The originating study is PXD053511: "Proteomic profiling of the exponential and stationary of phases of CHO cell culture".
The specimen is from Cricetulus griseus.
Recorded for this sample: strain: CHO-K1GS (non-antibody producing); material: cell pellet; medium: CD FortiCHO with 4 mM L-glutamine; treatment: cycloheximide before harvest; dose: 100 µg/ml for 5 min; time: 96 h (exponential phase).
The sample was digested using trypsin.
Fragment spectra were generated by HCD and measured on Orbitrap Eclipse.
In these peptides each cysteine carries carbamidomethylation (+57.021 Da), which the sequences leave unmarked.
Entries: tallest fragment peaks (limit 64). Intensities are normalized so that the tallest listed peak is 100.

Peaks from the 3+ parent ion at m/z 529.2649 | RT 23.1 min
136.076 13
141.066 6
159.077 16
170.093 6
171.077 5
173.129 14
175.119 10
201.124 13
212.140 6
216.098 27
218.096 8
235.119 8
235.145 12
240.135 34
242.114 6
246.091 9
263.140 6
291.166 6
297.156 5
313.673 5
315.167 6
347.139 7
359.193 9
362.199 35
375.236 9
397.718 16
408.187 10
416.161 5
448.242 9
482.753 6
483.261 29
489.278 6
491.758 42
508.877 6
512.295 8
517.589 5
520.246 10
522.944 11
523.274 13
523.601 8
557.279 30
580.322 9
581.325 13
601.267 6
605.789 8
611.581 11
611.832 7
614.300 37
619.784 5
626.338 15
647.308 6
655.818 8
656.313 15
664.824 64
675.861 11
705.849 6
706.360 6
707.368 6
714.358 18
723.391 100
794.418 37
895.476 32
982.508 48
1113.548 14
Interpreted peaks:
- y1 +R, 175.119
- y3 +TV, 375.236
- y4 +H, 512.295
- y5 +N, 626.338
- y5++, 313.673
- y6 +P, 723.391
- y6++, 362.199
- y7++ +A, 397.718
- y8 +T, 895.476
- y8++, 448.242
- y9 +S, 982.508
- y9++, 491.758
- y10 +M, 1113.548
- y10++, 557.279
- y11++ +N, 614.300
- y12++ +T, 664.824
- y13++ +V, 714.358
- b2 +GT, 159.077
- b4 +VT, 359.193
- y6-NH3, 706.360
- y9-H2O++, 482.753
- y11-NH3++, 605.789
- y12-H2O++, 655.818
- y12-NH3++, 656.313
- y13-NH3++, 705.849
- b2-H2O, 141.066
- b3-H2O, 240.135
- internal TV-CO, 173.129
- internal TV, 201.124
- internal TN, 216.098
- internal NM-CO, 218.096
- internal NM, 246.091
- internal VTN-H2O, 297.156
- internal VTN, 315.167
- internal TNM, 347.139
Shortlist:
1) GTVTNMSTAPNHTVR: 0.99
Mods: none
Chemical formula: C64H108N22O23S
Monoisotopic mass: 1584.7678 Da
Error: +3.2 ppm
Backbone bonds with an ion: 12 of 14
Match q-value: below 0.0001
Precursor neutral mass: 1584.773 Da